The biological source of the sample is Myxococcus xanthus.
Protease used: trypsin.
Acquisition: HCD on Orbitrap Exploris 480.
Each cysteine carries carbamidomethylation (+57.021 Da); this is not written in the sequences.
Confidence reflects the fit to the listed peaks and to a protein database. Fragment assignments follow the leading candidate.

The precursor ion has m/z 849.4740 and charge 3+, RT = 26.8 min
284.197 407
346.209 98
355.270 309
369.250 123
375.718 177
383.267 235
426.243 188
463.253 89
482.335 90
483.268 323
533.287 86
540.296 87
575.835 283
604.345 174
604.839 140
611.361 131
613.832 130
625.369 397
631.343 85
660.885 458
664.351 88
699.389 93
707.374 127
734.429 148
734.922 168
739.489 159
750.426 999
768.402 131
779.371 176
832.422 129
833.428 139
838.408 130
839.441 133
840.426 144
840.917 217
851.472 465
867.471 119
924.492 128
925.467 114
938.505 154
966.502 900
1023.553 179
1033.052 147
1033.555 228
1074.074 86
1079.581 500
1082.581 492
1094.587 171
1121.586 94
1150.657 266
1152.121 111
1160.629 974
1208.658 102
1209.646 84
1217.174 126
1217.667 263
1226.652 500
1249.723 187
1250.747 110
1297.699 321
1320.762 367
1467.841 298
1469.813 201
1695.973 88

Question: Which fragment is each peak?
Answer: {"y3": 346.209, "y4": 483.268, "y7": 750.426, "y7^2": 375.718, "y8": 851.472, "y8^2": 426.243, "y9": 966.502, "y10": 1079.581, "y10^2": 540.296, "y11": 1226.652, "y11^2": 613.832, "y12": 1297.699, "y19^2": 1033.052, "y20^2": 1082.581, "y22^2": 1160.629, "y23^2": 1217.174, "b3": 284.197, "b4": 383.267, "b5": 482.335, "b7": 739.489, "b11": 1150.657, "b11^2": 575.835, "b12": 1249.723, "b12^2": 625.369, "b13": 1320.762, "b13^2": 660.885, "b14": 1467.841, "b14^2": 734.429, "b16": 1695.973, "y11-18": 1208.658, "y11-17": 1209.646, "y20-17^2": 1074.074, "y22-17^2": 1152.121, "a4": 355.270, "int LGVV": 369.250, "int PGIHQ": 533.287, "y19^2 13C": 1033.555, "y23^2 13C": 1217.667}

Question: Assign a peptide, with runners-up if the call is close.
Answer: ILGVVTRPEGQVAFIDTPGIHQAK
Certainty: 99%

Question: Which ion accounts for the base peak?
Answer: mz=750.426; ion=y7; description=the last 7 residues (PGIHQAK), charge 1+